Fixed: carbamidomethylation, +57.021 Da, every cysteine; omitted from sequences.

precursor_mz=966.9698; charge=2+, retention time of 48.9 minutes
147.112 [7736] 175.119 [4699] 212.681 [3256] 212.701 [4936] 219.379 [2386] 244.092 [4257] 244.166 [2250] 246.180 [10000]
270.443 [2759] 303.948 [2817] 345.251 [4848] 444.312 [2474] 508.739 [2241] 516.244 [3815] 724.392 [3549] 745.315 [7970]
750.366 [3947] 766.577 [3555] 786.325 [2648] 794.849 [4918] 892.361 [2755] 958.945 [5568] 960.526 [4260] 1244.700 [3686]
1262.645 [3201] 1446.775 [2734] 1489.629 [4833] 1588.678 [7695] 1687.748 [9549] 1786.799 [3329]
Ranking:
1) NEGGESDWVRTEEVVVK [very likely]
Mods: none | Chemical formula: C82H129N23O31 | Theoretical neutral mass: 1931.9225 Da | Error: +1.3 ppm | Intensity explained: 61% | Backbone bonds with an ion: 7 of 16 | Protein match: Titin (Ttn, A2ASS6) | Residues: 19968-19984 | Protein's organism: Mus musculus | Neutral mass: 1931.925 Da | Order taken from the database: N1-E2, G3-E5, S6-D7, W8-E13
Fragment matches: 147.112 -> y1; 244.092 -> b2; 246.180 -> y2; 345.251 -> y3; 444.312 -> y4; 516.244 -> internal RTEE; 745.315 -> b13^2; 786.325 -> b14-NH3^2; 794.849 -> b14^2; 1244.700 -> y10; 1446.775 -> y12; 1489.629 -> b13; 1588.678 -> b14; 1687.748 -> b15; 1786.799 -> b16

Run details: The sample analysed here came from Mus musculus. Digestion protease: trypsin. How were the spectra acquired? On Q Exactive HF, using HCD.